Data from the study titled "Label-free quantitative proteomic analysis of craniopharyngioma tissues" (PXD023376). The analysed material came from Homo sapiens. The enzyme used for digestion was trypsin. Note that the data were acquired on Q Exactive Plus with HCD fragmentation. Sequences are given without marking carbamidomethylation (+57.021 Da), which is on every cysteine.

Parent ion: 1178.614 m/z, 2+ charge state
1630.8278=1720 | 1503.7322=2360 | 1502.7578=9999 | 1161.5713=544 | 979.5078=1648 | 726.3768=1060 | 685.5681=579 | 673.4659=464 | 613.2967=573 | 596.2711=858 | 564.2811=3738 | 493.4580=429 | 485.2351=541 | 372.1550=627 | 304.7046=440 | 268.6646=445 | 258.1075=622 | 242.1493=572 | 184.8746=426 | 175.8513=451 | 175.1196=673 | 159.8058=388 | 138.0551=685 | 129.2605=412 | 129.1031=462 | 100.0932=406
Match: LQQENLKPQEQLTLEPYER
Posterior probability: 90%
Modifications: none | Calculated monoisotopic mass: 2355.2070 Da | Matched intensity: 67% | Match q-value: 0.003 | From protein: RNA 2'-O-methyltransferase FBLL1 (FBLL1, A6NHQ2) | Precursor neutral mass: 2355.213 Da
Annotation: 175.1196 y1 | 242.1493 b2 | 258.1075 int. QE | 372.1550 int. QEN | 485.2351 int. QENL | 564.2811 y4 | 596.2711 b5-NH3 | 613.2967 b5 | 726.3768 b6 | 1502.7578 y12 | 1630.8278 y13